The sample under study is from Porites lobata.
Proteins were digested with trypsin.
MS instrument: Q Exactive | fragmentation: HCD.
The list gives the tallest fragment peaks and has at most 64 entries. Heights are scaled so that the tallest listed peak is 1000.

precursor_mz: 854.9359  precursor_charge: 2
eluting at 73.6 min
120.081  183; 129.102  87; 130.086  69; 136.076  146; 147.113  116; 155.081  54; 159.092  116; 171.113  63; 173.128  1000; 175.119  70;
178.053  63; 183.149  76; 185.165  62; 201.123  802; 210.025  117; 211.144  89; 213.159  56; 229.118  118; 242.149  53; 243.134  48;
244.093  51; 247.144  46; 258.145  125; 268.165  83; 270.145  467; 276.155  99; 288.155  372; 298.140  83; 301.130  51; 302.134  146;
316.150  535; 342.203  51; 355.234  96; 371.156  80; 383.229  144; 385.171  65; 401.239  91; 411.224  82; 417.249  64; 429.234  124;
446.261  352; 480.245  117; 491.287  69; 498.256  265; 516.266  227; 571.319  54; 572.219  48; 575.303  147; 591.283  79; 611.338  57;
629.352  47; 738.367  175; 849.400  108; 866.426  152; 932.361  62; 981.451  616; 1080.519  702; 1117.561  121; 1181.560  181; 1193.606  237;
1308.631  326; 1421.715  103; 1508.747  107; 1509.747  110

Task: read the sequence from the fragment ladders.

The precursor ion (m/z 854.9359, charge 2+) has a neutral mass of 1707.857 Da.

Stepping through the y ions from the C-terminus, beginning from water plus a proton (19.018):
y1 147.113: +128.095 = K
y2 276.155: +129.042 = E
y4 446.261: +170.106 = perhaps A + V, or G + L/I (order unknown)
y5 575.303: +129.042 = E
y6 738.367: +163.064 = Y
y7 866.426: +128.059 = Q
y8 981.451: +115.025 = D
y9 1080.519: +99.068 = V
y10 1193.606: +113.087 = L/I
y11 1308.631: +115.025 = D
y12 1421.715: +113.084 = L/I
y13 1508.747: +87.032 = S
Between the last y ion and the whole peptide (MH+): 200.12 = perhaps L/I + S, or T + V (order unknown)

b ladder as read from the N-terminus, with a proton (1.007) as the base:
b2 201.123: +200.116 = perhaps L/I + S, or T + V (order unknown)
b3 288.155: +87.032 = S
b4 401.239: +113.084 = L/I
b5 516.266: +115.027 = D
b6 629.352: +113.086 = L/I

Partial sequence: [gap 200.116]SLDLVDQYE[gap 170.106]EK. L is written for L/I.

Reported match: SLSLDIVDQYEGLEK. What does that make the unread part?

SL accounts for the 200.116 gap (calc. 200.116).
GL accounts for the 170.106 gap (calc. 170.106).
Total: 1707.857 Da calculated, 1707.857 Da from the precursor.

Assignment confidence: 99%
Interpreted peaks: 173.128 (a(2)) | 201.123 (b(2)) | 1080.519 (y(9)) | 981.451 (y(8)) | 316.150 (int. SLD) | 270.145 (b(3)-H2O) | 288.155 (b(3)) | 446.261 (y(4)) | 1308.631 (y(11)) | 498.256 (b(5)-H2O) | 1193.606 (y(10)) | 516.266 (b(5)) | 738.367 (y(6)) | 866.426 (y(7)) | 575.303 (y(5)) | 136.076 (immonium Y) | 383.229 (b(4)-H2O) | 258.145 (y(2)-H2O) | 429.234 (y(4)-NH3) | 229.118 (int. LD) | 147.113 (y(1)) | 1509.747 (y(13) isotope) | 849.400 (y(7)-NH3) | 1508.747 (y(13)) | 1421.715 (y(12)) | 276.155 (y(2)) | 401.239 (b(4)) | 129.102 (y(1)-H2O) | 298.140 (int. SLD-H2O) | 130.086 (y(1)-NH3) | 171.113 (int. GL) | 185.165 (int. IV-CO) | 611.338 (b(6)-H2O) | 213.159 (int. IV) | 342.203 (int. LDI) | 244.093 (int. DQ) | 243.134 (int. LE) | 629.352 (b(6))